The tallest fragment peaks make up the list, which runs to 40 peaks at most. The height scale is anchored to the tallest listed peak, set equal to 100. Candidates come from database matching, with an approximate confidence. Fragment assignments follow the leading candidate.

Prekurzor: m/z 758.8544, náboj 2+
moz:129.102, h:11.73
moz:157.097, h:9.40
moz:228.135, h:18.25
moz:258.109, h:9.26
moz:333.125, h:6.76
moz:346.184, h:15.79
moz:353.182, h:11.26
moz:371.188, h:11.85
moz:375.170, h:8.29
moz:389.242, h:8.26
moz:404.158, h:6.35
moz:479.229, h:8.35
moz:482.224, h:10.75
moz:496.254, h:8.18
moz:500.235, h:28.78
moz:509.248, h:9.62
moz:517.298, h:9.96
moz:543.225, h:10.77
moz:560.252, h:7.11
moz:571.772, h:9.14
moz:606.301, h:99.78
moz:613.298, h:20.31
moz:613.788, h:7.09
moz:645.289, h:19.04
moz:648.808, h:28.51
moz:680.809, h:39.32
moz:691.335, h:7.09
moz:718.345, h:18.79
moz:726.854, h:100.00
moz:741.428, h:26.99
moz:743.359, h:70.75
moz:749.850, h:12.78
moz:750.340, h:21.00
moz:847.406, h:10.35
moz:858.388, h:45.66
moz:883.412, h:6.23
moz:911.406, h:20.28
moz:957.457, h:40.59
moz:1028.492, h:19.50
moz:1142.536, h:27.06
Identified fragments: y4 = 346.184, y5 +Y = 509.248, y6 +P = 606.301, y7 +H = 743.359, y8 +D = 858.388, y9 +V = 957.457, y9^2+ = 479.229, y10 +A = 1028.492, y11 +N = 1142.536, y11^2+ = 571.772, y12^2+ +M[Oxidation] = 645.289, y13^2+ +A = 680.809, b2 +GV = 157.097, b3 +A = 228.135, b4 +M[Oxidation] = 375.170, b6 +NA = 560.252, b9 +VDH = 911.406, y13-64^2+ = 648.808, b6-64 = 496.254, b6-17 = 543.225, b9-64 = 847.406, a2 = 129.102, a9 = 883.412, parent-64^2+ = 726.854, parent-18^2+ = 749.850, parent-17^2+ = 750.340, int(AM[Oxidation]N) = 333.125, int(AM[Oxidation]NA) = 404.158
Suggested sequence: GVAM[Oxidation]NAVDHPYGGGR (0.99)
Calculated mass: 1515.6889 Da
Mass error: +3.5 ppm
Backbone bonds with an ion: 10 of 14
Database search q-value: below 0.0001
Organism: Methanococcus maripaludis
Measured neutral mass: 1515.694 Da
Residues whose order the peaks leave open: G1-V2, G12-R15

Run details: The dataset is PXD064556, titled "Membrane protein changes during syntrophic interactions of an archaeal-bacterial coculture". Species listed for the study: Nitratidesulfovibrio vulgaris str. Hildenborough and Methanococcus maripaludis S2. Conditions of this sample: treatment: monoculture; material: whole cells; medium: CCMA medium, anaerobic, 37 °C; time: stationary phase. The protease here was trypsin. Spectra were recorded on Orbitrap Exploris 480 using HCD fragmentation.